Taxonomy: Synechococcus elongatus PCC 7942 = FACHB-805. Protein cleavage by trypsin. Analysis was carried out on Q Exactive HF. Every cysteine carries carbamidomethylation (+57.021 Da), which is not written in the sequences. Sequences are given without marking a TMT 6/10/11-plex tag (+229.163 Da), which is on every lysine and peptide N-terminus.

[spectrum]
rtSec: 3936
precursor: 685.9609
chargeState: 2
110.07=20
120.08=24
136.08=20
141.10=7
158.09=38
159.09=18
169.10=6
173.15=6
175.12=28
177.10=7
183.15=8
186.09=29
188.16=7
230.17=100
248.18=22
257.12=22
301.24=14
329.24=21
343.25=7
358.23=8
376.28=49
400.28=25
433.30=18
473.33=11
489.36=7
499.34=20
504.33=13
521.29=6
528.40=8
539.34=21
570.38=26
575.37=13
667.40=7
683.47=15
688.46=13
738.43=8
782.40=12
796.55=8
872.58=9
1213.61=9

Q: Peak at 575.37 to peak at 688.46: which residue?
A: A residue mass of 113.08, that of leucine or isoleucine (L/I), matches the observed gap of 113.09.

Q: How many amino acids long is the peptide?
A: Length: 10 residues.

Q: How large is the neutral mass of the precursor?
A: A neutral mass of 1369.907 Da follows from (m/z − 1.00728) × 2.

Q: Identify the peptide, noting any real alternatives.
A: VAVAILAAGK
Confidence: 99%
Could also be: none found

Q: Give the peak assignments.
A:
- y1, 376.28
- y2, 433.30
- y3, 504.33
- y4, 575.37
- y5, 688.46
- y7, 872.58
- b1, 329.24
- b2, 400.28
- b3, 499.34
- b4, 570.38
- b5, 683.47
- b6, 796.55
- a1, 301.24
- tag ion, 230.17